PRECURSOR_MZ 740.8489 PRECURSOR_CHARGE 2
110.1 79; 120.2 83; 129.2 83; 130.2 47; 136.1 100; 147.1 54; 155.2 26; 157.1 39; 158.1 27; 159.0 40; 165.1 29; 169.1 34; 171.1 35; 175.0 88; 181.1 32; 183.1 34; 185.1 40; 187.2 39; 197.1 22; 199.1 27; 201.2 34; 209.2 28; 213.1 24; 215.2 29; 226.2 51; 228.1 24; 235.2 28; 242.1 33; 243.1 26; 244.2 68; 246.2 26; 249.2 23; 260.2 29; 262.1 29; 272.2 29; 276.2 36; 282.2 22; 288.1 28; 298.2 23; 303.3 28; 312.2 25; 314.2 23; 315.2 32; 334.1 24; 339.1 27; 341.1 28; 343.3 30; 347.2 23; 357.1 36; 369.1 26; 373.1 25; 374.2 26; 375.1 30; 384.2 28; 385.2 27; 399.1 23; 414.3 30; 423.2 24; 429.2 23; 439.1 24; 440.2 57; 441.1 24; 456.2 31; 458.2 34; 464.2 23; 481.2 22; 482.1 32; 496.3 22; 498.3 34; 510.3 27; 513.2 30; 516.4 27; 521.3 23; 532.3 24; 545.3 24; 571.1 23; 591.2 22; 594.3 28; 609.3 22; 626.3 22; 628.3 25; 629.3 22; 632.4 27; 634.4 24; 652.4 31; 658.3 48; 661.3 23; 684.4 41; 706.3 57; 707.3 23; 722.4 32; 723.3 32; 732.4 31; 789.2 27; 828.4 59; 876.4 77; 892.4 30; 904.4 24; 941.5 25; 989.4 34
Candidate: ENMTIGIGAGQM[Oxidation]SR
Assignment confidence: fairly high, 85%
Other possibilities: ENM[Oxidation]TIGIGAGQMSR, very low, 5%
Modified residues: oxidation on M12
Molecular formula: C58H101N19O22S2
Theoretical neutral mass: 1479.6810 Da
Bond coverage: 7 of 13
Observed mass: 1479.683 Da
Stretches of unproven order: E1-N2, T4-I5, G6-I7, G8-A9, G10-M12
What each peak is under the best match: y1-H2O+ (157.1); y1+ (175.0); b2-H2O+ (226.2); b2+ (244.2); y2+ (262.1); a3+ (347.2); b3-H2O+ (357.1); b3+ (375.1); b4-H2O+ (458.2); b5-H2O+ (571.1); y5+ (594.3); b6-H2O+ (628.3); y7+ (722.4); y9+ (892.4)

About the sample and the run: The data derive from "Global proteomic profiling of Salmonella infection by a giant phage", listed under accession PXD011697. Material from Salmonella phage SPN3US was analysed. Sample details: material: cells; medium: M9CA medium with glucose. Peptides were produced with trypsin as the protease. Spectra were acquired on Orbitrap Fusion Lumos. Fragment tolerance: 0.5 m/z.